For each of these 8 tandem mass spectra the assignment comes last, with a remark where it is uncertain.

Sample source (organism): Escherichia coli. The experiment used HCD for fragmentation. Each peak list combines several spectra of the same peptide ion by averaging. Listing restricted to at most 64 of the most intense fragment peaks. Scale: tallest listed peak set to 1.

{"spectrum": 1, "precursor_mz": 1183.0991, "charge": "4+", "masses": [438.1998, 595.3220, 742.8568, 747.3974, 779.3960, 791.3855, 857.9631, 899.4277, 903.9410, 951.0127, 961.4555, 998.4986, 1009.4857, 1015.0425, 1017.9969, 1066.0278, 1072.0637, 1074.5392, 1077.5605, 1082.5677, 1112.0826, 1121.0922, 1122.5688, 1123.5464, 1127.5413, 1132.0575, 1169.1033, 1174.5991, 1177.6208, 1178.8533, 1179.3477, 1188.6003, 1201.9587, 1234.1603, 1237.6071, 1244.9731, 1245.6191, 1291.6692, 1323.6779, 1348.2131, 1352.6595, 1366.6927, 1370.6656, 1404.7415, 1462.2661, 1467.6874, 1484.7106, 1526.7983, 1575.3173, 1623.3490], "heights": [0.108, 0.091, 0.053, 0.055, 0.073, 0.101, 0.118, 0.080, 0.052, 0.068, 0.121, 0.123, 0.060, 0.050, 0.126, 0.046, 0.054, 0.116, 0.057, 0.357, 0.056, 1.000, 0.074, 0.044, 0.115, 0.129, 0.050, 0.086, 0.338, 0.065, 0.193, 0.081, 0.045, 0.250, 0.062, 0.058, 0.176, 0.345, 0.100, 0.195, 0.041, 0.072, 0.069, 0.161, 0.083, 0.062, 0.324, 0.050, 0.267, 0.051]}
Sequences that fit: {"GVSFEIEHVEKDNPPQDLIDLNPNQSVPTLVDRELTLWESR": "strong"}
Modifications: none
Protein's organism: Escherichia coli
Order not shown by the fragments: G1-H8, K11-D12, P14-Q16, S26-V27, P28-D32, R33-R41
Ion assignments: y9^2+ (595.32) | y14^2+ (857.96) | y16^2+ (951.01) | y17^2+ (1015.04) | y18^2+ (1072.06) | y19^3+ (747.40) | y20^2+ (1177.62) | y21^2+ (1234.16) | y22^2+ (1291.67) | y23^2+ (1348.21) | y24^2+ (1404.74) | y25^2+ (1462.27) | y28^2+ (1623.35) | y28^3+ (1082.57) | b8 (899.43) | b9 (998.50) | b10 (1127.54) | b12 (1370.67) | b13 (1484.71) | b13^2+ (742.86) | b16^2+ (903.94) | b17^2+ (961.46) | b18^2+ (1018.00) | b19^2+ (1074.54) | b20^2+ (1132.06) | b21^2+ (1188.60) | b22^2+ (1245.62) | y19-NH3^2+ (1112.08) | y20-NH3^2+ (1169.10) | b12-H2O (1352.66) | b13-NH3 (1467.69) | b18-NH3^2+ (1009.49) | b19-NH3^2+ (1066.03) | b20-NH3^2+ (1123.55) | precursor-NH3^4+ (1178.85) | internal PPQD (438.20)

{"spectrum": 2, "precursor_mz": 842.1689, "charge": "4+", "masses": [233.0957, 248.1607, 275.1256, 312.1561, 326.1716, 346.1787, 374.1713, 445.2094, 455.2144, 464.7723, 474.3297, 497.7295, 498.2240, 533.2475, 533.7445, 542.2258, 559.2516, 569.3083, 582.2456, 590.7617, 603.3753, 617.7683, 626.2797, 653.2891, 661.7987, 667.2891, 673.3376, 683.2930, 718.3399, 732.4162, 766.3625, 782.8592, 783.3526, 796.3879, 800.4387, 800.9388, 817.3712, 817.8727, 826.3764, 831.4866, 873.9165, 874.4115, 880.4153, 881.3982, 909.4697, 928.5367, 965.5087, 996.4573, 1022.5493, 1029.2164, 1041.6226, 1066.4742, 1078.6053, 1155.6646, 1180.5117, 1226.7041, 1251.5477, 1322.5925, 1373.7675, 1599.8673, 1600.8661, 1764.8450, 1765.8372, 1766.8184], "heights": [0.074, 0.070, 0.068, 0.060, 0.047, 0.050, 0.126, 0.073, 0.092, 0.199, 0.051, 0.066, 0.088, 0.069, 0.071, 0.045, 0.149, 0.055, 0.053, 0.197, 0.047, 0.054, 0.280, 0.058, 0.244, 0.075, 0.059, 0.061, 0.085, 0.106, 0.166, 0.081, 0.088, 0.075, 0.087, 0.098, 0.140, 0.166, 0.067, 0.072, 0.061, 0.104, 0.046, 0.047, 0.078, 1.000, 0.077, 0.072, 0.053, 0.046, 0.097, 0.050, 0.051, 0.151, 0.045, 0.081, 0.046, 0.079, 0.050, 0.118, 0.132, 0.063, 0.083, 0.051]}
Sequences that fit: {"HHQTYVN[+0.9840]NAN[+0.9840]AALESLPEFAN[+0.9840]LPVEELITK": "weak", "HHQTYVNN[+0.9840]AN[+0.9840]AALESLPEFAN[+0.9840]LPVEELITK": "weak", "HHQTYVN[+0.9840]N[+0.9840]AN[+0.9840]AALESLPEFANLPVEELITK": "very weak"}
These differ only in where the modification sits.
Protein's organism: Escherichia coli
Ion assignments, taking the likeliest candidate: y2 (248.16) | y4 (474.33) | y5 (603.38) | y6 (732.42) | y7 (831.49) | y8 (928.54) | y8^2+ (464.77) | y9 (1041.62) | y14 (1600.87) | y14^2+ (800.94) | y17^2+ (965.51) | b2 (275.13) | b5 (667.29) | b6 (766.36) | b7 (881.40) | b8^2+ (498.22) | b9 (1066.47) | b9^2+ (533.74) | b14^2+ (783.35) | b16 (1765.84) | b18^2+ (996.46) | b10-H2O^2+ (582.25) | b11-H2O^2+ (617.77) | b12-H2O^2+ (653.29) | b15-H2O^2+ (817.87) | b16-H2O^2+ (874.41) | internal N[+0.9840]LP (326.17) | internal PEF (374.17) | internal PEFA (445.21) | internal PVEE (455.21) | b16 isotope (1766.82)

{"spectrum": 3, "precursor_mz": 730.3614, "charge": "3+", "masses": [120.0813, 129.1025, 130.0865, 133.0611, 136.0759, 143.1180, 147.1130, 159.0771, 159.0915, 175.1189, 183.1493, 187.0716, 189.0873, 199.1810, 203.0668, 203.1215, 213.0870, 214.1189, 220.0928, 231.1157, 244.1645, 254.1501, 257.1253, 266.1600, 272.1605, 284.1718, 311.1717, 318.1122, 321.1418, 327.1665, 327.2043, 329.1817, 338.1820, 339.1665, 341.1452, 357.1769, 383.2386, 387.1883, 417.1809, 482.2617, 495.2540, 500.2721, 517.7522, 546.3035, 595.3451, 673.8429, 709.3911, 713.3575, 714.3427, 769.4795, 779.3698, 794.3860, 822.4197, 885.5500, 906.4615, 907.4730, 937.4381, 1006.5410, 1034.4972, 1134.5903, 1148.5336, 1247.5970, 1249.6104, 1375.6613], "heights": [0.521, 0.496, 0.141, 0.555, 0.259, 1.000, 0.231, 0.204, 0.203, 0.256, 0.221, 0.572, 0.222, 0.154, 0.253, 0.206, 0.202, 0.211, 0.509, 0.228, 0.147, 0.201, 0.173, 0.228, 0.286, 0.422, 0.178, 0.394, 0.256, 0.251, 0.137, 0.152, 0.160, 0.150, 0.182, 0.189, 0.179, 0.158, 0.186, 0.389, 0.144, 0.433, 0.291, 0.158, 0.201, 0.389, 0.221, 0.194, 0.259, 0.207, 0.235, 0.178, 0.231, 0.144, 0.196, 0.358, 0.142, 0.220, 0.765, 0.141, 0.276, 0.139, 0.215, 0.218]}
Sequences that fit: {"GLGEMVVQGAVNPDEFYVHK": "very strong"}
Modifications: none
Protein's organism: Escherichia coli
Order not shown by the fragments: G1-E4, M5-Q8, G9-A10, E15-F16
Ion assignments: y1 (147.11) | y2 (284.17) | y3 (383.24) | y4 (546.30) | y6 (822.42) | y7 (937.44) | y8 (1034.50) | y8^2+ (517.75) | y9 (1148.53) | y10 (1247.60) | y12 (1375.66) | b4 (357.18) | y1-H2O (129.10) | y1-NH3 (130.09) | y2-H2O (266.16) | b4-H2O (339.17) | a2 (143.12) | a4 (329.18) | internal QGA (257.13) | internal VNP (311.17) | internal GEM (318.11) | internal VVQ (327.20) | internal GEMV (417.18) | immonium F (120.08) | immonium Y (136.08)

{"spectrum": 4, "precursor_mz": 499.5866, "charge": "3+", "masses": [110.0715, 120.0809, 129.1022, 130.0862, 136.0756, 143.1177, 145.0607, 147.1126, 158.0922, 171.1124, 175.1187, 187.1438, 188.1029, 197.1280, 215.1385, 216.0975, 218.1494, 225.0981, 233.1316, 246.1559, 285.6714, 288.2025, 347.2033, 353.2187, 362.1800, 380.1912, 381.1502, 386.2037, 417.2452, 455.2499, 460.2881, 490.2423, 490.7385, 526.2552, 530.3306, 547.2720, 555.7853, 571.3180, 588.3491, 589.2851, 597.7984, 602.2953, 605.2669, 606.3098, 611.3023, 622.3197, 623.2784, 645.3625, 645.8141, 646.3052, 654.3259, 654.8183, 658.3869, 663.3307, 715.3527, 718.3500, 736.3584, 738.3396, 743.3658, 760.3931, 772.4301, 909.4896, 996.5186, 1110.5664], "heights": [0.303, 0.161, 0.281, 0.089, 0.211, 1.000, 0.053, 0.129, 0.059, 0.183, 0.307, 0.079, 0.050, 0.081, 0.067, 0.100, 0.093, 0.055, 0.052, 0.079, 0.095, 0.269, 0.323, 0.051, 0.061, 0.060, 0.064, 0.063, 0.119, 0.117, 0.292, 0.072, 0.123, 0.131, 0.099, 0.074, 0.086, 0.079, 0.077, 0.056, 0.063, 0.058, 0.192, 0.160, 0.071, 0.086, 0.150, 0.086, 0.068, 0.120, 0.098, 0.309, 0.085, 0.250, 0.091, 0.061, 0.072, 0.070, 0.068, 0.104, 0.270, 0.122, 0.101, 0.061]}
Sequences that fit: {"GLN[+0.9840]TNSHNQLEIR": "very strong"}
Modifications: deamidation on N3
Protein's organism: Escherichia coli
Order not shown by the fragments: G1-L2
Ion assignments: y1 (175.12) | y2 (288.20) | y3 (417.25) | y4 (530.33) | y5 (658.39) | y6 (772.43) | y7 (909.49) | y7^2+ (455.25) | y8 (996.52) | y9 (1110.57) | y9^2+ (555.79) | y10^2+ (606.31) | b2 (171.11) | y1-NH3 (158.09) | y9-NH3^2+ (547.27) | y10-NH3^2+ (597.80) | y11-H2O^2+ (654.82) | a2 (143.12) | internal TN-CO (188.10) | internal TN (216.10) | internal SH (225.10) | immonium H (110.07)

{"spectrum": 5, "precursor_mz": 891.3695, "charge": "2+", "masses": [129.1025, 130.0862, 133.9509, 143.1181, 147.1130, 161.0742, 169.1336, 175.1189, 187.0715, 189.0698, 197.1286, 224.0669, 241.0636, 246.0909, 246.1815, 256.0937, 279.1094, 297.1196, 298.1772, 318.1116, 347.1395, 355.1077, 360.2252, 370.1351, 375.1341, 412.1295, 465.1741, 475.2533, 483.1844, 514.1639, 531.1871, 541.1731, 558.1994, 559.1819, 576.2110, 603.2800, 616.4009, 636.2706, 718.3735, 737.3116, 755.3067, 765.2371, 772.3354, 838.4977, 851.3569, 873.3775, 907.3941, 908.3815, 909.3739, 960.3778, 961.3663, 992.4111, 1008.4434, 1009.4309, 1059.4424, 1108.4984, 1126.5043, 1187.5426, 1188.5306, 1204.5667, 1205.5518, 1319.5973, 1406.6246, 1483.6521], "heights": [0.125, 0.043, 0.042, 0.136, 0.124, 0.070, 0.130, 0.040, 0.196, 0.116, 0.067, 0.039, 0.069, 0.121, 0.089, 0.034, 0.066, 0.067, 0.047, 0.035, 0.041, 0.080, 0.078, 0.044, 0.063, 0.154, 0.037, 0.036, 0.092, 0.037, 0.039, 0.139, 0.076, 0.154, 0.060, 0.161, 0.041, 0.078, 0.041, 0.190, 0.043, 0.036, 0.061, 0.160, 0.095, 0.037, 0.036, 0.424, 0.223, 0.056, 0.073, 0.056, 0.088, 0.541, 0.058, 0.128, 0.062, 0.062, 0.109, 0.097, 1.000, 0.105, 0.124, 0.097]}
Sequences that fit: {"GMGESN[+0.9840]PVTGNTC[+57.0215]DN[+0.9840]VK": "moderate", "GMGESN[+0.9840]PVTGN[+0.9840]TC[+57.0215]DNVK": "very weak"}
These differ only in where the modification sits.
Protein's organism: Escherichia coli
Ion assignments, taking the likeliest candidate: y1 (147.11) | y2 (246.18) | y5 (636.27) | y6 (737.31) | y7 (851.36) | y8 (908.38) | y9 (1009.43) | y10 (1108.50) | y11 (1205.55) | y11^2+ (603.28) | b2 (189.07) | b3 (246.09) | b4 (375.13) | y1-H2O (129.10) | y1-NH3 (130.09) | y9-NH3 (992.41) | y11-H2O (1187.54) | y11-NH3 (1188.53) | b6-H2O (559.18) | b8-H2O (755.31) | a2 (161.07) | a4 (347.14) | internal PV-CO (169.13) | internal GE (187.07) | internal PV (197.13) | internal PVT (298.18) | internal MGE (318.11) | y8 isotope (909.37)

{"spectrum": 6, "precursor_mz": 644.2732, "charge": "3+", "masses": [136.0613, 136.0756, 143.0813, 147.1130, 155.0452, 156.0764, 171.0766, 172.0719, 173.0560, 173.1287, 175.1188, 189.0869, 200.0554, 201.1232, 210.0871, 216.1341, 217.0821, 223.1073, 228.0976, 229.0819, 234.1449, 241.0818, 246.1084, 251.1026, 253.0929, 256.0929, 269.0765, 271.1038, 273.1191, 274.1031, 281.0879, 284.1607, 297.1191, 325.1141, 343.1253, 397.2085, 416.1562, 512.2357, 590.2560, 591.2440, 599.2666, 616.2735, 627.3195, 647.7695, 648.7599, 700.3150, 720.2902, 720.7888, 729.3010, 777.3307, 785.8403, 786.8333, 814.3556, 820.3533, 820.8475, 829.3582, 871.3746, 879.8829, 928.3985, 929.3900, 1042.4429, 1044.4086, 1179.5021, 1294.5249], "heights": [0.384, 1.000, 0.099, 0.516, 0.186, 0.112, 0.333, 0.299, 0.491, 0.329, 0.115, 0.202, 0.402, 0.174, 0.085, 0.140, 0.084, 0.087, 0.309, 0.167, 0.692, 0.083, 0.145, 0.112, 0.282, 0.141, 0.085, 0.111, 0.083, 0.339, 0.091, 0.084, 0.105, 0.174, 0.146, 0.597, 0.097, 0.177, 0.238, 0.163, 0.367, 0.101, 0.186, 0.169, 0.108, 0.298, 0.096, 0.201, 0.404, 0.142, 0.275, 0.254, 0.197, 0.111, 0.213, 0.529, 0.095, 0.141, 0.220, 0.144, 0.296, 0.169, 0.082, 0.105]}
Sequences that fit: {"GN[+0.9840]TSLYDHNNNTSDYSK": "very strong"}
Modifications: deamidation on N2
Protein's organism: Escherichia coli
Order not shown by the fragments: G1-N2
Ion assignments: y1 (147.11) | y2 (234.14) | y3 (397.21) | y4 (512.24) | y5 (599.27) | y6 (700.32) | y7 (814.36) | y8 (928.40) | y9 (1042.44) | y10 (1179.50) | y10^2+ (590.26) | y11 (1294.52) | y11^2+ (647.77) | y12^2+ (729.30) | y13^2+ (785.84) | y14^2+ (829.36) | y15^2+ (879.88) | b2 (173.06) | b3 (274.10) | y2-H2O (216.13) | y12-H2O^2+ (720.29) | y12-NH3^2+ (720.79) | y13-NH3^2+ (777.33) | y14-H2O^2+ (820.35) | y14-NH3^2+ (820.85) | b2-H2O (155.05) | b3-H2O (256.09) | b4-H2O (343.13) | a3 (246.11) | internal TS-H2O (171.08) | internal SL-CO (173.13) | internal TS (189.09) | internal SL (201.12) | internal N[+0.9840]T (217.08) | internal YS-CO (223.11) | internal YS (251.10) | internal DH (253.09) | internal YDH (416.16) | immonium Y (136.08) | y8 isotope (929.39)

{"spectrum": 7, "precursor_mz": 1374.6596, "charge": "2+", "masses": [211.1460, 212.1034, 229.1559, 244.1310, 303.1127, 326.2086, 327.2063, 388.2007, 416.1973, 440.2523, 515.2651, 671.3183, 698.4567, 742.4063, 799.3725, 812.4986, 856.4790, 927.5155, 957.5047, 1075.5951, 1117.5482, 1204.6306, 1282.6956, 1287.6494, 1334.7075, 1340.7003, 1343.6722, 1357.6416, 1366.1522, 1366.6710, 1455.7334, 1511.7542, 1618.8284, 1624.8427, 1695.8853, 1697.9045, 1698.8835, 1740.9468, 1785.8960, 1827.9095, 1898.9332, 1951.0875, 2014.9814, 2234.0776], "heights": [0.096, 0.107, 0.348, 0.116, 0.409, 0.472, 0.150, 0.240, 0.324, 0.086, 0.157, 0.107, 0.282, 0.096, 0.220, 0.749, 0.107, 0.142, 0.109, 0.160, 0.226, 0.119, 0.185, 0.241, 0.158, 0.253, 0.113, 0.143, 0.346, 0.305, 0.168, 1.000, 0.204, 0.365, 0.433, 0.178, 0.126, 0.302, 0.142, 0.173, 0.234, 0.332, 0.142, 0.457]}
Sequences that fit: {"GMNLVGYDAMAIGN[+0.9840]HEFDNPLTVLR": "strong"}
Modifications: deamidation on N14
Protein's organism: Escherichia coli
Order not shown by the fragments: G1-N3, G6-D8, M10-G13, H15-F17, P20-R25
Ion assignments: y6 (698.46) | y7 (812.50) | y8 (927.52) | y11 (1340.70) | y12 (1455.73) | y16 (1827.91) | y17 (1898.93) | y20 (2234.08) | y20^2+ (1117.55) | b3 (303.11) | b4 (416.20) | b5 (515.27) | a4 (388.20) | precursor-NH3^2+ (1366.15) | internal NLV (327.21) | precursor-NH3^2+ isotope (1366.67)

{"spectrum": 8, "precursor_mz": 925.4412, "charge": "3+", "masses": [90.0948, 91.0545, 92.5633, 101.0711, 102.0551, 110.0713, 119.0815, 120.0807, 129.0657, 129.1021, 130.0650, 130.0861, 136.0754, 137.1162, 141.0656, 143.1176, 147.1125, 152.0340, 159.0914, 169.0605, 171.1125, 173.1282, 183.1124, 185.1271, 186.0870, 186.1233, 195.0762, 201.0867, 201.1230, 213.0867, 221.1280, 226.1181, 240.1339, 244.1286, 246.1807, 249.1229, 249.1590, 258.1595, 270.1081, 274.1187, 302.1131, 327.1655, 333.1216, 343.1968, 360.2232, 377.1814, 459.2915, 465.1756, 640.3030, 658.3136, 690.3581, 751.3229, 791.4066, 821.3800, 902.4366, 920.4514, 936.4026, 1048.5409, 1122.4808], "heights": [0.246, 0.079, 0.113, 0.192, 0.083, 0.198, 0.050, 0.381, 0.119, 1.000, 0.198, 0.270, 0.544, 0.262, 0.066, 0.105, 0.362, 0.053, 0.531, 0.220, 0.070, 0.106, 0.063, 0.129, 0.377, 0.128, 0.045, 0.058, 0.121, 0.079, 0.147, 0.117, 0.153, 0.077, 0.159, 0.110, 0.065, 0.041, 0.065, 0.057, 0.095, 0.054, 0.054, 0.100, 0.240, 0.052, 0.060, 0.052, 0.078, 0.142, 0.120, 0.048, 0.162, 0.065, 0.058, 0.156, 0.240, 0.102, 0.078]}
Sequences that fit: {"GQTDKQYDWVTQFEKETGCAVNVK": "very strong"}
Modifications: none
Protein's organism: Escherichia coli
Order not shown by the fragments: G1-Q2, T3-Q6, V10-E14, G18-A20
Ion assignments: y1 (147.11) | y2 (246.18) | y3 (360.22) | y4 (459.29) | y7 (690.36) | y8 (791.41) | y9 (920.45) | y10 (1048.54) | b2 (186.09) | b6 (658.31) | b7 (821.38) | b8 (936.40) | b9 (1122.48) | y1-H2O (129.10) | y1-NH3 (130.09) | y3-NH3 (343.20) | y9-H2O (902.44) | b2-NH3 (169.06) | b3-NH3 (270.11) | b6-H2O (640.30) | internal AV-CO (143.12) | internal AV (171.11) | internal VT-CO (173.13) | internal VT-H2O (183.11) | internal VT (201.12) | internal DK (244.13) | internal CAV (274.12) | internal DW (302.11) | internal TGCA (333.12) | internal TQF (377.18) | internal YDW (465.18) | immonium Q (101.07) | immonium E (102.06) | immonium F (120.08) | immonium Y (136.08) | immonium W (159.09)